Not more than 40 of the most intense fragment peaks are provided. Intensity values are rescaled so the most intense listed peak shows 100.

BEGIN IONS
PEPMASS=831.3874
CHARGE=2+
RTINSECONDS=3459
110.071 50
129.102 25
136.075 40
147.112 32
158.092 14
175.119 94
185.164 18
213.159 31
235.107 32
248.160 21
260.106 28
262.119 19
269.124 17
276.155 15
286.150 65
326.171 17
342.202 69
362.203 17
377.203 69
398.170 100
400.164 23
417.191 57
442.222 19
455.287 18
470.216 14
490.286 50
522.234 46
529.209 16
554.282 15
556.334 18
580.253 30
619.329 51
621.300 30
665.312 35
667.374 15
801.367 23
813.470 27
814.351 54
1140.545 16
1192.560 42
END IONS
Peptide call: FNAHGDANTIVC(cam)NTK - firm
Modified residues: carbamidomethylation on C12; Molecular formula: C69H108N22O24S; Calculated monoisotopic mass: 1660.7628 Da; Precursor error: -1.5 ppm; Matched intensity: 27%; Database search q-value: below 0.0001; From protein: Galectin-1 (Lgals1, P16045); Order not shown by the fragments: F1-N2, G5-I10
Fragment assignments:
| m/z | ion |
|---|---|
| 147.112 | y1 |
| 248.160 | y2 |
| 362.203 | y3 |
| 522.234 | y4 |
| 621.300 | y5 |
| 1192.560 | y11 |
| 665.312 | y12++ |
| 262.119 | b2 |
| 470.216 | b4 |
| 1140.545 | b11 |
| 129.102 | y1-H2O |
| 442.222 | a4 |
| 110.071 | H immonium |

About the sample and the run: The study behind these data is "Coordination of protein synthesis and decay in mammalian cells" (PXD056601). Species sampled: Mus musculus. Digestion was done with trypsin. Peptides were fragmented with HCD and the spectra were recorded on Orbitrap Exploris 480.